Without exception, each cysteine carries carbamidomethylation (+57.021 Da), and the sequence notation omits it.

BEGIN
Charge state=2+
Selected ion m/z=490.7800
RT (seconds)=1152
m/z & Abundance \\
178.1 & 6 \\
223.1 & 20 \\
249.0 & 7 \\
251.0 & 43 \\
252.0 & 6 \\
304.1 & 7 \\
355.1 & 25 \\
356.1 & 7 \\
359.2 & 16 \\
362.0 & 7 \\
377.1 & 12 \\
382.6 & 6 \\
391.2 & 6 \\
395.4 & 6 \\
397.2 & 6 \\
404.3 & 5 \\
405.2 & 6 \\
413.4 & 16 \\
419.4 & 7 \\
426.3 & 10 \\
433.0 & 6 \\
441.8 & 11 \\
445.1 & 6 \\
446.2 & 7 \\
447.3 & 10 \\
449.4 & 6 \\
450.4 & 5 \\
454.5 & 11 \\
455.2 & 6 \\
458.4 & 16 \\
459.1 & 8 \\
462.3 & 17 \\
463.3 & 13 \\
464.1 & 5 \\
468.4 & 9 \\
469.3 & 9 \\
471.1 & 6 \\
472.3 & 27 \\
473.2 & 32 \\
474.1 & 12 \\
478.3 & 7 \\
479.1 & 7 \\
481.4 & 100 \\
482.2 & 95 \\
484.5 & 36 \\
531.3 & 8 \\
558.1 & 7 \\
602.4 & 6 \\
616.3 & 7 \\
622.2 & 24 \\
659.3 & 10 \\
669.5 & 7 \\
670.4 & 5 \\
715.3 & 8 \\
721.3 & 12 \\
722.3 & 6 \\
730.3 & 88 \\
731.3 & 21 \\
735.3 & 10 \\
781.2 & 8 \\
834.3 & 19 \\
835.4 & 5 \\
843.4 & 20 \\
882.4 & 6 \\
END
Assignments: y3 at 359.2 | y5 at 531.3 | y6 at 659.3 | y7 at 730.3 | y8 at 843.4 | b2 at 251.0 | b6 at 622.2 | b7 at 721.3 | b8 at 834.3 | b3-H2O at 304.1 | b4-NH3 at 433.0 | a2 at 223.1 | prec-H2O 2+ at 481.4 | b7 isotope at 722.3 | y7 isotope at 731.3 | b8 isotope at 835.4
Best hit: HLAQGDVLK
Confidence: confident
Modified residues: none | Formula: C43H73N13O13 | Error: +0.4 ppm | Intensity explained: 42% | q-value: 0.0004 | Neutral mass: 979.545 Da | Peptide ends: one end was not made by the enzyme | Residues whose order the peaks leave open: G5-D6

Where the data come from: The sample: run type: standard; material: synthetic tryptic peptide pool. Acquisition details: instrument Orbitrap Fusion ETD, fragmentation CID. Fragment m/z values are accurate only to about 0.5. No biological sample was used; the peptides were synthesised.